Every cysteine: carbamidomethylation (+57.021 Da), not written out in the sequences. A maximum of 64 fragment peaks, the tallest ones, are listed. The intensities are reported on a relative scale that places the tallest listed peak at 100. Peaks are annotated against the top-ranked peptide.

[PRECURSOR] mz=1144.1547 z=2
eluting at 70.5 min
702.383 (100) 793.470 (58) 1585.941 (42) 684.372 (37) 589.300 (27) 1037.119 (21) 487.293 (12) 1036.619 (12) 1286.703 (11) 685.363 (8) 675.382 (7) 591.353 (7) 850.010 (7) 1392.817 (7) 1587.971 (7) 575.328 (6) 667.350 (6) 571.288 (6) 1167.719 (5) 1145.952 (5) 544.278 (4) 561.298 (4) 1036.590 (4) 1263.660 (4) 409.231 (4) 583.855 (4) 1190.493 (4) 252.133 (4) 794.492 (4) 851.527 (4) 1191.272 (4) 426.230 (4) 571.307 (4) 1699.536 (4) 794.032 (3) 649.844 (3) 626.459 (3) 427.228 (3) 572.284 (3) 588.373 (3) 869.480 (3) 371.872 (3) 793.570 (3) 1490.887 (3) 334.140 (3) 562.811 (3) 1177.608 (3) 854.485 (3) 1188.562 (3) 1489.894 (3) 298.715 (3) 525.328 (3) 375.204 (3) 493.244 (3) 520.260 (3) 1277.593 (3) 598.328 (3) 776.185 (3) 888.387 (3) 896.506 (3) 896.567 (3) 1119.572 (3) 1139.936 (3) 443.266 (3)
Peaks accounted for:
588.373,y6
583.855,y12++
1585.941,y17
793.470,y17++
850.010,y18++
1036.619,y21++
426.230,b4
589.300,b5
702.383,b6
571.288,b5-H2O
684.372,b6-H2O
685.363,b6-NH3
252.133,int. PPG
487.293,int. PLYL
1037.119,y21++ 13C
Ranked matches:
1. SQPLYLPPGPAPPSALLSGLALK | 0.90
Molecular formula: C108H175N25O29
Backbone bonds with an ion: 6 of 22
Observed mass: 2286.295 Da

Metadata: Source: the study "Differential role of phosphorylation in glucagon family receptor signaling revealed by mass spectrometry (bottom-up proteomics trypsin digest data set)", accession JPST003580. Species: Homo sapiens. Recorded for this sample: strain: FreeStyle 293-F; material: cells; treatment: biotinylated GCGR antagonist; dose: 1 µM; time: 10 min. The protease used was trypsin.